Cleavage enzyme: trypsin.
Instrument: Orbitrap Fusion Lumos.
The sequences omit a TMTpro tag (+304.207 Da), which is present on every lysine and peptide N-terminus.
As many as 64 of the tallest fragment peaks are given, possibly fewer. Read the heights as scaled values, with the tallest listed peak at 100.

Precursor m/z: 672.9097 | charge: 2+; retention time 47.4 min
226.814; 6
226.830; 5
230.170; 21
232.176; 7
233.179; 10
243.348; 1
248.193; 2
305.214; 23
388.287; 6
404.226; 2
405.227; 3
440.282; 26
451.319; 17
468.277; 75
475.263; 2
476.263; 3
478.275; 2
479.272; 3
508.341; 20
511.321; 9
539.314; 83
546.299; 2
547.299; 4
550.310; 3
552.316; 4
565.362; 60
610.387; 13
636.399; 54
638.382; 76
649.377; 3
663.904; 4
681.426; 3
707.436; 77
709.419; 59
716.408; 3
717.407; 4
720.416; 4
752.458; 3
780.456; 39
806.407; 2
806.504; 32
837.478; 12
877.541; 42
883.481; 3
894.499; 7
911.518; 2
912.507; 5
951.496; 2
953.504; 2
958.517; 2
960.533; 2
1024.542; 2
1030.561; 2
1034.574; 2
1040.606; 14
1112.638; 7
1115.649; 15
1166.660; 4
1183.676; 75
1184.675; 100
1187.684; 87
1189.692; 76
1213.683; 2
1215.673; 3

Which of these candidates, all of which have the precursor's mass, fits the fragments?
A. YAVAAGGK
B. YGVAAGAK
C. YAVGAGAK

Answer A: YAVAAGGK.

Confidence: 0.99
Fragment matches: 305.214: whole tag, 440.282: a1, 451.319: y1, 468.277: b1, 508.341: y2, 511.321: a2, 539.314: b2, 565.362: y3, 610.387: a3, 636.399: y4, 638.382: b3, 663.904: p-H2O²⁺, 681.426: a4, 707.436: y5, 709.419: b4, 752.458: a5, 780.456: b5, 806.504: y6, 837.478: b6, 877.541: y7, 894.499: b7